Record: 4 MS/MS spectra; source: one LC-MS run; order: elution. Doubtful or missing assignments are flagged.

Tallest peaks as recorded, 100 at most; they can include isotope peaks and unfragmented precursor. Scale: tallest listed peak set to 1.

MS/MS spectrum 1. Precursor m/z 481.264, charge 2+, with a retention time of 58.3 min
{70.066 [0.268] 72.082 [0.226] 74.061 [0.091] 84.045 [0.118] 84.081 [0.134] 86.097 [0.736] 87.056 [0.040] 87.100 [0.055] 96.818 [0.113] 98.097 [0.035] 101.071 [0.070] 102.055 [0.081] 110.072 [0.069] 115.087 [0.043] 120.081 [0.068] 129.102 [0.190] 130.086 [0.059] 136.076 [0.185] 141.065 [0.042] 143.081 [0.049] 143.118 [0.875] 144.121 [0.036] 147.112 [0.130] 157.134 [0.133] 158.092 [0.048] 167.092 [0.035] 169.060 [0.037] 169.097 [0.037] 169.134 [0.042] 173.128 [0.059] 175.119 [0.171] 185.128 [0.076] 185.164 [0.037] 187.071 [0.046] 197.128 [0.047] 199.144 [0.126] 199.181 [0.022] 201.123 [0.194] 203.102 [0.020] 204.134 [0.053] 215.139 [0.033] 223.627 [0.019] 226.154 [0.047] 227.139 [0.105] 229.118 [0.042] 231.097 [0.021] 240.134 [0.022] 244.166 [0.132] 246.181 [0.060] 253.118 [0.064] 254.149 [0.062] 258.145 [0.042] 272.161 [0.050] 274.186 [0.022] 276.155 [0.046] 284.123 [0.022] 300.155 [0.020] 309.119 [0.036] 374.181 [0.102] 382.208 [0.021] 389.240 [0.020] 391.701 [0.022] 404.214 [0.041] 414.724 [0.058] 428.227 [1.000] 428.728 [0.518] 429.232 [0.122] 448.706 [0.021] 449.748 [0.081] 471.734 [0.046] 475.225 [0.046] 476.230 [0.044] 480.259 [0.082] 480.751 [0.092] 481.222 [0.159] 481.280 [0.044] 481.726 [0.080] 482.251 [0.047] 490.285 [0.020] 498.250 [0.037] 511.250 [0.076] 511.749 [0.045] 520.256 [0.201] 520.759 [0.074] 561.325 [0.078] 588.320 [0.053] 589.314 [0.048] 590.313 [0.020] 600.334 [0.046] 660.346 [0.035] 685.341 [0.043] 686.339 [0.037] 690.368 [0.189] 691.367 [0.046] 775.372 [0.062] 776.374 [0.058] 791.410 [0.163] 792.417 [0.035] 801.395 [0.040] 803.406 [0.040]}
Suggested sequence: [Carbamidomethyl]-LTEATIEK
Assignment confidence: 75%
Fragment ions: 147.112 is y1 | 276.155 is y2 | 389.240 is y3 | 490.285 is y4 | 561.325 is y5 | 690.368 is y6 | 791.410 is y7 | 272.161 is b2 | 129.102 is y1-H2O | 130.086 is y1-NH3 | 258.145 is y2-H2O | 254.149 is b2-H2O | 143.118 is a1 | 244.166 is a2 | 74.061 is immonium T | 84.045 is immonium E-H2O | 84.081 is immonium K-NH3 | 86.097 is immonium L/I | 102.055 is immonium E | 87.100 is immonium L/I 13C | 144.121 is a1 13C | 691.367 is y6 13C | 792.417 is y7 13C

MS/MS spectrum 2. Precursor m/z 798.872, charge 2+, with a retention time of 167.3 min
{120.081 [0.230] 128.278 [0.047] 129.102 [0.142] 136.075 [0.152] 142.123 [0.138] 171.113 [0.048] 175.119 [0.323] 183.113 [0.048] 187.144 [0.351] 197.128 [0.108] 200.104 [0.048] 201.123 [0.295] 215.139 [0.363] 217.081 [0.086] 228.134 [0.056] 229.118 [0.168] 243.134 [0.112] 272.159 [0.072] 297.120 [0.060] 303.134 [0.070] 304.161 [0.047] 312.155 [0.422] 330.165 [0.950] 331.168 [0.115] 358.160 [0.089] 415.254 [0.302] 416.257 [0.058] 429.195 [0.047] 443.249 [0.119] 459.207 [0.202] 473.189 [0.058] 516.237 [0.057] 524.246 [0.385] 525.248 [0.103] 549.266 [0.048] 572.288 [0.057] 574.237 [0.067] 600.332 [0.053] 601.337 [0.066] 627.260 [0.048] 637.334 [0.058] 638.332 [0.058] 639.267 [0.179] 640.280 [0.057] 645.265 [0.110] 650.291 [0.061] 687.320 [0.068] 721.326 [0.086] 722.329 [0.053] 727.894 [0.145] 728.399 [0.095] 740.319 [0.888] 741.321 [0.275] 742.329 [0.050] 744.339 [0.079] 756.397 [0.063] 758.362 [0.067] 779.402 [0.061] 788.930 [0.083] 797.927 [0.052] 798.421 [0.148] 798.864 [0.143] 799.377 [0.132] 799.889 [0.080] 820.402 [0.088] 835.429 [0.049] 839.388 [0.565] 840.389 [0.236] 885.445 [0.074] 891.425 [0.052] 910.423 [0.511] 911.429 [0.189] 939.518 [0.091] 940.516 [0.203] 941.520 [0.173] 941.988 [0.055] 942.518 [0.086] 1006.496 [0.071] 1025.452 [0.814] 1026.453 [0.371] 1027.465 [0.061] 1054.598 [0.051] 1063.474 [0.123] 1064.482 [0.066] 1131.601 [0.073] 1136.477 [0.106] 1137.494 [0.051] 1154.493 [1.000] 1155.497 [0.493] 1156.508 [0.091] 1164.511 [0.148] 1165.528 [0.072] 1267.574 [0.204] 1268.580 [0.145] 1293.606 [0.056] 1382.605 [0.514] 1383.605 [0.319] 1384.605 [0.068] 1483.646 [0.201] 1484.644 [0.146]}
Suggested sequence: IN[Deamidated]GFTGDMDELVER
Assignment confidence: 60%
Could also be: INGFTGDMDELVER selected as M+1 (confidence 25%)
Either deamidation, or the instrument picked a heavier isotope.
Fragment ions for the first candidate: 175.119 is y1 | 304.161 is y2 | 891.425 is y7 | 1063.474 is y9 | 1164.511 is y10 | 1483.646 is y13 | 229.118 is b2 | 201.123 is a2 | 798.864 is parent^2+ | 120.081 is immonium F | 1064.482 is y9 13C | 1484.644 is y13 13C

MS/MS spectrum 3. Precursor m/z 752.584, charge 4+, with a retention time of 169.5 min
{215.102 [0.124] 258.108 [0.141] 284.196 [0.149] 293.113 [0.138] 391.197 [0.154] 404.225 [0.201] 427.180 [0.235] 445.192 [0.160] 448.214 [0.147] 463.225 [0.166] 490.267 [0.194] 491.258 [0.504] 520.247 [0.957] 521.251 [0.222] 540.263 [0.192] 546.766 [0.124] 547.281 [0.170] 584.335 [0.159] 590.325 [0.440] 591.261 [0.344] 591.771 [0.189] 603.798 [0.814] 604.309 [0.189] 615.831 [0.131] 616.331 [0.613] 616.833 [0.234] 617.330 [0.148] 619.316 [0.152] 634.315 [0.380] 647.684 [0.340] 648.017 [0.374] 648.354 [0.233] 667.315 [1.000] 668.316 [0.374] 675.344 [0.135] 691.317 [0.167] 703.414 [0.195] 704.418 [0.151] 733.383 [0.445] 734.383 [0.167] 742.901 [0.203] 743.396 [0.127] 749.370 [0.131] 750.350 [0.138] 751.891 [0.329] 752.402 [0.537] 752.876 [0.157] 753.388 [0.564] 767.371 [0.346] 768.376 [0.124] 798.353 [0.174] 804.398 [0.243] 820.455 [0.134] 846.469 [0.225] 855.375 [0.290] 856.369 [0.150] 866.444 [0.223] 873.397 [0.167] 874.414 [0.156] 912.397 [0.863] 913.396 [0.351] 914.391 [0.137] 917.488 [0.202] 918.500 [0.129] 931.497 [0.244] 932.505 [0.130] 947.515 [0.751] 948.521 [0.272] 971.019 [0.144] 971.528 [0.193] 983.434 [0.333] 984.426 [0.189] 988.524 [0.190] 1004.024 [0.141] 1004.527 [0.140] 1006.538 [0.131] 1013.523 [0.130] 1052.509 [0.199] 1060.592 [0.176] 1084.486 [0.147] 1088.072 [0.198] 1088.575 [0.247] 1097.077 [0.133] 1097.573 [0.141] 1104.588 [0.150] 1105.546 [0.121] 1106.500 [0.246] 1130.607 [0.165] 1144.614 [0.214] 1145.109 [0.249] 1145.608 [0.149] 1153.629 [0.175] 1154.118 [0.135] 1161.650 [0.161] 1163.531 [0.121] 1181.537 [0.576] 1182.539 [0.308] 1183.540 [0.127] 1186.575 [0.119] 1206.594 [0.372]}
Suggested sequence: FTAAVNYVADAGEAENSDPTAGGMFGSNSR selected as M+1
Assignment confidence: 95%
Could also be: FTAAVNYVADAGEAEN[Deamidated]SDPTAGGMFGSNSR (confidence 5%)
Either deamidation, or the instrument picked a heavier isotope.
Explained intensity: 31%
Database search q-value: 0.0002
Residues the ladder does not order: F1-A4, A9-D10, A11-D18, S27-R30
Fragment ions for the first candidate: 463.225 is y4 | 520.247 is y5 | 667.315 is y6 | 798.353 is y7 | 855.375 is y8 | 912.397 is y9 | 983.434 is y10 | 1084.486 is y11 | 1181.537 is y12 | 391.197 is b4 | 490.267 is b5 | 604.309 is b6 | 767.371 is b7 | 866.444 is b8 | 1052.509 is b10 | 750.350 is b7-NH3 | 1163.531 is b12-NH3 | 258.108 is int. ADA | 521.251 is y5 13C | 668.316 is y6 13C | 768.376 is b7 13C | 913.396 is y9 13C | 1182.539 is y12 13C | 1183.540 is y12 13C2

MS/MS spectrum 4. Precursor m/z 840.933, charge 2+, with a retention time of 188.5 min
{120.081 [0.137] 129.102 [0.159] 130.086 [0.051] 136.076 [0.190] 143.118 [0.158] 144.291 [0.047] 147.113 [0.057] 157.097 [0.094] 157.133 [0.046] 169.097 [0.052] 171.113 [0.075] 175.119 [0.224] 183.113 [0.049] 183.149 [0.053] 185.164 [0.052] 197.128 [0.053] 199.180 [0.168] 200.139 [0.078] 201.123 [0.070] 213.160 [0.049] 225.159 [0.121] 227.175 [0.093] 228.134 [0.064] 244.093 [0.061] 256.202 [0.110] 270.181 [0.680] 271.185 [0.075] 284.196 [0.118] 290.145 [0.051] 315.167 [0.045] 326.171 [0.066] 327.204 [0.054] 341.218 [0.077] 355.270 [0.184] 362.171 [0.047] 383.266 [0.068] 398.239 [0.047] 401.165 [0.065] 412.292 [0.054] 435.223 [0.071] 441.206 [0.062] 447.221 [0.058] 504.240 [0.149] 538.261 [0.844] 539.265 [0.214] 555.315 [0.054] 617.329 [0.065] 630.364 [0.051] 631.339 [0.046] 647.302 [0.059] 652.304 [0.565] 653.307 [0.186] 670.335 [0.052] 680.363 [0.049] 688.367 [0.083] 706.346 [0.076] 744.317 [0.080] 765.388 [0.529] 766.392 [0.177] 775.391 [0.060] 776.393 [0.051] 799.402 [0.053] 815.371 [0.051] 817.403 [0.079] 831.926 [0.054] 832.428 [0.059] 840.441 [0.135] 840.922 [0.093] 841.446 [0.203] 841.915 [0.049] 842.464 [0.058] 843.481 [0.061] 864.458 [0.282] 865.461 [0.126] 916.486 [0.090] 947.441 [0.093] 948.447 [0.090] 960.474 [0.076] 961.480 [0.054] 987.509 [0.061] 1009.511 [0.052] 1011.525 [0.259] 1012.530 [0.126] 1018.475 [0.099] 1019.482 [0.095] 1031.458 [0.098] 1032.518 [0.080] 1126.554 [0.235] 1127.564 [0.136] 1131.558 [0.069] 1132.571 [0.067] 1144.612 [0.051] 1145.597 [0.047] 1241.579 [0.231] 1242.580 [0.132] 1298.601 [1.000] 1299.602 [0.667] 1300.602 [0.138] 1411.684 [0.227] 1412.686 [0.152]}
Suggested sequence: VGLLGDDFVLNP[Oxidation]SYR
Assignment confidence: 65%
Fragment ions: 175.119 is y1 | 538.261 is y4 | 652.304 is y5 | 765.388 is y6 | 864.458 is y7 | 1011.525 is y8 | 1126.554 is y9 | 1241.579 is y10 | 1298.601 is y11 | 1411.684 is y12 | 706.346 is y12^2+ | 157.097 is b2 | 270.181 is b3 | 383.266 is b4 | 555.315 is b6 | 670.335 is b7 | 817.403 is b8 | 799.402 is b8-H2O | 129.102 is a2 | 355.270 is a4 | 831.926 is parent-H2O^2+ | 143.118 is int. GL-CO | 171.113 is int. GL | 185.164 is int. VL-CO | 199.180 is int. LL-CO | 200.139 is int. LN-CO | 213.160 is int. VL | 227.175 is int. LL | 228.134 is int. LN | 284.196 is int. GLL | 327.204 is int. VLN | 341.218 is int. GLLG | 362.171 is int. DFV | 401.165 is int. LGDD | 120.081 is immonium F | 136.076 is immonium Y | 271.185 is b3 13C | 539.265 is y4 13C | 653.307 is y5 13C | 766.392 is y6 13C | 832.428 is parent-H2O^2+ 13C | 865.461 is y7 13C | 1012.530 is y8 13C | 1127.564 is y9 13C | 1242.580 is y10 13C | 1299.602 is y11 13C | 1300.602 is y11 13C2 | 1412.686 is y12 13C

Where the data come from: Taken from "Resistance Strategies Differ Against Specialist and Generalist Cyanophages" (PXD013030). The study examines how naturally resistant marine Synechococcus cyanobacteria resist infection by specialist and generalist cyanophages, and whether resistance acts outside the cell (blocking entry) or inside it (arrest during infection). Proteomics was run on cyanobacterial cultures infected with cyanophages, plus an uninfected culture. Conditions of this sample: organism: Synechococcus; treatment: cyanophage infection. Digestion was done with trypsin. Which instrument and fragmentation? Q Exactive and HCD.